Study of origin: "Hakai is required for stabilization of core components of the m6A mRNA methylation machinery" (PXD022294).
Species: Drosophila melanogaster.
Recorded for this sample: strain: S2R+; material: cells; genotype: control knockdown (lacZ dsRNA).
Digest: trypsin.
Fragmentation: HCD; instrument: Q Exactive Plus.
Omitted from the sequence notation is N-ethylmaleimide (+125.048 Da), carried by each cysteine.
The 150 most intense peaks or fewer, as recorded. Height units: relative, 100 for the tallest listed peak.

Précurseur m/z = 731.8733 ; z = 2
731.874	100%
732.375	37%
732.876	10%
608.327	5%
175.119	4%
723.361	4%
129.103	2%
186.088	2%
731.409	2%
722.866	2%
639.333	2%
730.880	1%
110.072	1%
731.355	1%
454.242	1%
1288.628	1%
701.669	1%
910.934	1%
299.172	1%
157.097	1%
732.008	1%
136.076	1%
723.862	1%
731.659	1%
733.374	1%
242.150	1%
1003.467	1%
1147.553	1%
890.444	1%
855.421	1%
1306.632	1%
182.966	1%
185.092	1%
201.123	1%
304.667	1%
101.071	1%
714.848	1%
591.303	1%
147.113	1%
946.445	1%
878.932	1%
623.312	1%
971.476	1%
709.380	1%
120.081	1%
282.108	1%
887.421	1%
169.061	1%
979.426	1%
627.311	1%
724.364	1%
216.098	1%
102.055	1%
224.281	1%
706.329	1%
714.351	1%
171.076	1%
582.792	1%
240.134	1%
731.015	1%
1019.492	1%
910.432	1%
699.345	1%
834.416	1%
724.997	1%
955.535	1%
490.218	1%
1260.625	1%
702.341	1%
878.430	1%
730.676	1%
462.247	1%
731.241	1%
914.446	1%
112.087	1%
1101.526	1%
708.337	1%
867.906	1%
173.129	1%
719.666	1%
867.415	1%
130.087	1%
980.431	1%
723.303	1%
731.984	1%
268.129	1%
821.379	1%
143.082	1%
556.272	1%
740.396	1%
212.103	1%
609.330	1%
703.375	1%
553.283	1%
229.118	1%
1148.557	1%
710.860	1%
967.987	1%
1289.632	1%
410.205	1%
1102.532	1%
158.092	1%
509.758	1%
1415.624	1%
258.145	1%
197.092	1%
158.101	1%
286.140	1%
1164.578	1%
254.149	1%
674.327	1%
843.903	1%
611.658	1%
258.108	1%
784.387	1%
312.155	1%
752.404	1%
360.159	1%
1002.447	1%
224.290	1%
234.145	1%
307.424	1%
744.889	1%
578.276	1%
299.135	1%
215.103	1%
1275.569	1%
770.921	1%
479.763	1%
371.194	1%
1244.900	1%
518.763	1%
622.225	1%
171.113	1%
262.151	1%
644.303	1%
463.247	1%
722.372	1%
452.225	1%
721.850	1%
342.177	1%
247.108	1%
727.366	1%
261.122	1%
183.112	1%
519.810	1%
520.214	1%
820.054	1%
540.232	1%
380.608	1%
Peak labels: immonium Q = 101.07, immonium E = 102.06, immonium R-NH3 = 112.09, immonium Y = 136.08, a2 = 158.09, b2-NH3 = 169.06, y1 = 175.12, b2 = 186.09, internal LD-CO = 201.12, internal LD = 229.12, internal QL = 242.15, internal QE = 258.11, b3 = 299.17, internal LQE = 371.19, b4-NH3 = 410.21, y7²⁺ = 454.24, y8-H2O²⁺ = 509.76, y8²⁺ = 518.76, b5 = 556.27, y9²⁺ = 582.79, y4-NH3 = 591.30, y4 = 608.33, y4+i = 609.33, b6 = 627.31, y10²⁺ = 639.33, y5-NH3 = 706.33, p-H2O²⁺ = 722.87, p²⁺ = 731.87, p²⁺+i = 732.38, p²⁺+2i = 732.88, p²⁺+3i = 733.37, b7 = 740.40, b8 = 855.42, y7-NH3 = 890.44, y8-NH3 = 1019.49, y9-NH3 = 1147.55, y9-NH3+i = 1148.56, y9 = 1164.58, y10-NH3 = 1260.63, b11 = 1288.63, b11+i = 1289.63
Proposed peptide: GQLQEALDNYRR [99%]
Calculated mass: 1461.7324 Da; Error: -0.3 ppm; Intensity explained: 76%; Bonds covered: 8 of 11; Protein: UDP-N-acetylglucosamine--peptide N-acetylglucosaminyltransferase 110 kDa subunit (sxc, Q7KJA9); Residues: 132-143; Organism: Drosophila melanogaster; Measured neutral mass: 1461.732 Da; Residues whose order the peaks leave open: G1-Q2, N9-R11